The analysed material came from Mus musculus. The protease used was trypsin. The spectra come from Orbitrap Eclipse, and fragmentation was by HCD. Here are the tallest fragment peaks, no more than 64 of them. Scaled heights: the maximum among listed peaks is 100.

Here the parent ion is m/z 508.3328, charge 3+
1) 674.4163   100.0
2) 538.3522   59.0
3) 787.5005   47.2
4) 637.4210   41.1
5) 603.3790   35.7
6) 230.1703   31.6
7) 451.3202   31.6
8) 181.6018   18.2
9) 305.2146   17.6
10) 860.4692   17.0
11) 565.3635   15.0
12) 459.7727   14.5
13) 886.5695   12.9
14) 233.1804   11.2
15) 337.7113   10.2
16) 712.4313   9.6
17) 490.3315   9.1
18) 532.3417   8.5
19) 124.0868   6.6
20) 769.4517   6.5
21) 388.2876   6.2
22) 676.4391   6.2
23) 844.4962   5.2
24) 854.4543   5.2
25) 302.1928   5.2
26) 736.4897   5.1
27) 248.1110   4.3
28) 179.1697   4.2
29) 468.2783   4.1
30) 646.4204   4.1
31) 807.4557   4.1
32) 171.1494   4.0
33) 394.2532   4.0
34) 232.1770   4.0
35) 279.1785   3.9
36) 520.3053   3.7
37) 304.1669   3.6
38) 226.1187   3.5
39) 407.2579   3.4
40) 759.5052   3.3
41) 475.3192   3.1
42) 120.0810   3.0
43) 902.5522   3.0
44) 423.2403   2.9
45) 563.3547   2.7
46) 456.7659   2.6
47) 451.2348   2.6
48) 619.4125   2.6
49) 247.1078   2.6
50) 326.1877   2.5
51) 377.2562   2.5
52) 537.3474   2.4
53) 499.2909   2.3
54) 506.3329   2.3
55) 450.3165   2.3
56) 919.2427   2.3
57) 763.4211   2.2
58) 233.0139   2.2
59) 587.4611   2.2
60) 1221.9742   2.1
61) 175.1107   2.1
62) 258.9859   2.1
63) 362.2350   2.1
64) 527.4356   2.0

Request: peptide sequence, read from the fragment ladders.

The precursor has m/z 508.3328 and charge 3+, which gives a neutral mass of 1521.977 Da.

y ladder, read from the C-terminal end, beginning with water plus a proton (19.018):
y1 451.3202: +432.3024 = K(+304.21)
y2 538.3522: +87.0320 = S
y3 637.4210: +99.0688 = V
y4 736.4897: +99.0687 = V
From the final y ion to the full peptide (MH+): 786.49 = an unassigned stretch

Reading from the N-terminal end, the b series starts at a proton (1.007):
b1 362.2350: +361.2277 = G with the terminal +304.21
b2 475.3192: +113.0842 = L/I
b3 532.3417: +57.0225 = G
b4 603.3790: +71.0373 = A
b5 674.4163: +71.0373 = A
b6 787.5005: +113.0842 = L/I
b7 886.5695: +99.0690 = V
Gap from the last b ion to MH+ - H2O: 618.40 = an unassigned stretch

Spectrum assigned to (tmtpro)-GIGAALVVSK(tmtpro) (calc. 1521.974 Da). Caveat: nothing in these steps tells L from I.

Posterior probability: 99%
Assigned peaks:
b5 674.4163
y2 538.3522
b6 787.5005
y3 637.4210
b4 603.3790
y1 451.3202
cleaved tag 305.2146
b7 886.5695
b3 532.3417
y4 736.4897
a5 646.4204
a6 759.5052
b2 475.3192
y3-H2O 619.4125
b1 362.2350